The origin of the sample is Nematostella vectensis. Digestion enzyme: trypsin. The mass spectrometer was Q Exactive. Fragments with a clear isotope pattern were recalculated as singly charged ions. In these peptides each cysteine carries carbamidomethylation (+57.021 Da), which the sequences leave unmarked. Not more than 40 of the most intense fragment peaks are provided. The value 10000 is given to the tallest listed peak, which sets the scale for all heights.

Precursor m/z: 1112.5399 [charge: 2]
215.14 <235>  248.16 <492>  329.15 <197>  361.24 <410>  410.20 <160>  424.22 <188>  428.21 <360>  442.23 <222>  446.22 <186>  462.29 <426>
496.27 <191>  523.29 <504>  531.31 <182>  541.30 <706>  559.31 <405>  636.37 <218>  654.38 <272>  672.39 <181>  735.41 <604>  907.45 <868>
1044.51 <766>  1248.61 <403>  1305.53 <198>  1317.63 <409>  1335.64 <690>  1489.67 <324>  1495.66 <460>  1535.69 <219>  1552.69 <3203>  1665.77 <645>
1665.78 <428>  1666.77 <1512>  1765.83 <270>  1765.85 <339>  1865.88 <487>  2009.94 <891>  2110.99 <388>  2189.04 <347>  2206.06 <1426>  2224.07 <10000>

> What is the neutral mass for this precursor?
M = (m/z − 1.00728) × 2 = 2223.065 Da.

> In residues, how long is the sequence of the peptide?
The peptide is 21 residues long.

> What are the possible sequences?
1. LTGSTVLGCSGFHGDCLTLTK (prob. 0.99)

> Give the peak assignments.
b2: 215.14
y2: 248.16
y3: 361.24
b5-H2O: 442.23
y4: 462.29
a6: 531.31
b6-H2O: 541.30
b6: 559.31
b7-H2O: 654.38
b7: 672.39
y6: 735.41
y8: 907.45
y9: 1044.51
y11: 1248.61
b13: 1317.63
y12: 1335.64
b15: 1489.67
y13: 1495.66
y14: 1552.69
y15: 1665.78
y17: 1865.88
y19: 2009.94
y20: 2110.99
parent: 2224.07

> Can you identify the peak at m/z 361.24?
Peak at m/z 361.24, assigned y3: the last 3 residues (LTK), charge 1+.